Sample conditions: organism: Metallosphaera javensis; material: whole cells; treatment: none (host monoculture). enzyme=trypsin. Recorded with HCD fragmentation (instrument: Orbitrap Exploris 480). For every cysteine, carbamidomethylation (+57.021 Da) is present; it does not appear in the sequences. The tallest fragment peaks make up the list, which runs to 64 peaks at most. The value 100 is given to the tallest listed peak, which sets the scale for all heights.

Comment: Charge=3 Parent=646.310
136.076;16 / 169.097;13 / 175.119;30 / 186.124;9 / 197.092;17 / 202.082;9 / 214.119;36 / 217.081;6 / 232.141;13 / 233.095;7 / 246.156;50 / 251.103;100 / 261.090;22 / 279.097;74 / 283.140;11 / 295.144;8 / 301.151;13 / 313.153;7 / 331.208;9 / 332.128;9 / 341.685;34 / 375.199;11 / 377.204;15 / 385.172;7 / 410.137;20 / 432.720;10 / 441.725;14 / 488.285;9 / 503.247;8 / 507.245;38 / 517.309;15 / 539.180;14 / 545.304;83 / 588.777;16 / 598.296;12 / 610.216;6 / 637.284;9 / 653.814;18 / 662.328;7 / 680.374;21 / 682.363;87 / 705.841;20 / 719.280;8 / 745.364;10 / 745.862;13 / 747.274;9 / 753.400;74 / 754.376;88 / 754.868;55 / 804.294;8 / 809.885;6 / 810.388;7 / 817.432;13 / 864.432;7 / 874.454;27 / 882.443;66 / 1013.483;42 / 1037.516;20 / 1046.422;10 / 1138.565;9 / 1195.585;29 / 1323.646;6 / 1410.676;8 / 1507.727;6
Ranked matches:
* VNSEPSQGTYGHYSVVGR - 99%
Matched intensity: 34% | Bonds covered: 15 of 17 | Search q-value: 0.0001 | Order not fixed by the main ion series: V1-N2, S14-V15
Matched peaks:
136.08	Y immonium
175.12	y1
186.12	a2
197.09	b2-NH3
214.12	b2
232.14	y2
283.14	b3-H2O
301.15	b3
313.15	internal PSQ
331.21	y3
517.31	y5
598.30	y11 2+
653.81	y12-NH3 2+
662.33	y12 2+
680.37	y6
705.84	y13 2+
745.36	y14-H2O 2+
745.86	y14-NH3 2+
754.38	y14 2+
809.89	y15-H2O 2+
810.39	y15-H2O 2+ iso1
817.43	y7
874.45	y8
1037.52	y9
1138.57	y10
1195.59	y11
1323.65	y12
1410.68	y13
1507.73	y14